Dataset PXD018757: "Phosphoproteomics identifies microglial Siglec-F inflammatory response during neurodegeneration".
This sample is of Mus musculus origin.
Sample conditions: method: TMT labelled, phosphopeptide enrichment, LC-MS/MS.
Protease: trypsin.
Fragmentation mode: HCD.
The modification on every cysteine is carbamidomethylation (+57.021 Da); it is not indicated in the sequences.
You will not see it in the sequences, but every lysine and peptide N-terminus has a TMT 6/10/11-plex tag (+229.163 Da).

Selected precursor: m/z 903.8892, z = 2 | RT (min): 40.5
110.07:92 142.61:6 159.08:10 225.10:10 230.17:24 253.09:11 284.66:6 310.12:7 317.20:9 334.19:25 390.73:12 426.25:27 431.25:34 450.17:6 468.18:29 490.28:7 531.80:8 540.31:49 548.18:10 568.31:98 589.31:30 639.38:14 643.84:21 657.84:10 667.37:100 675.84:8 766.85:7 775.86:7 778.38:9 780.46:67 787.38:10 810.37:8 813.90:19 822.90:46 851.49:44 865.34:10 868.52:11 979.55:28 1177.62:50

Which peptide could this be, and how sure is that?
SNHVLAQM[Oxidation]DHGDS[Phospho]A (99%)

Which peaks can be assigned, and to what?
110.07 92 immonium H
142.61 6 ?
159.08 10 y2-98
225.10 10 int DH-28
230.17 24 whole tag
253.09 11 int DH
284.66 6 ?
310.12 7 int DHG
317.20 9 b1
334.19 25 ?
390.73 12 ?
426.25 27 ?
431.25 34 b2
450.17 6 ?
468.18 29 y5-98
490.28 7 b7^2+
531.80 8 ?
540.31 49 a3
548.18 10 ?
568.31 98 b3
589.31 30 ?
639.38 14 a4
643.84 21 ?
657.84 10 ?
667.37 100 b4
675.84 8 ?
766.85 7 b12-18^2+
775.86 7 b12^2+
778.38 9 ?
780.46 67 b5
787.38 10 ?
810.37 8 b13-98^2+
813.90 19 ?
822.90 46 ?
851.49 44 b6
865.34 10 ?
868.52 11 ?
979.55 28 b7
1177.62 50 b9-64

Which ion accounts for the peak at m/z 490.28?
The ion b7^2+ gives the peak at m/z 490.28; it corresponds to the first 7 residues (SNHVLAQ), charge 2+.

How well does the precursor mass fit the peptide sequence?
The calculated value is m/z 903.8876, and the resulting error is +1.8 ppm.

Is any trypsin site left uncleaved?
No site was missed.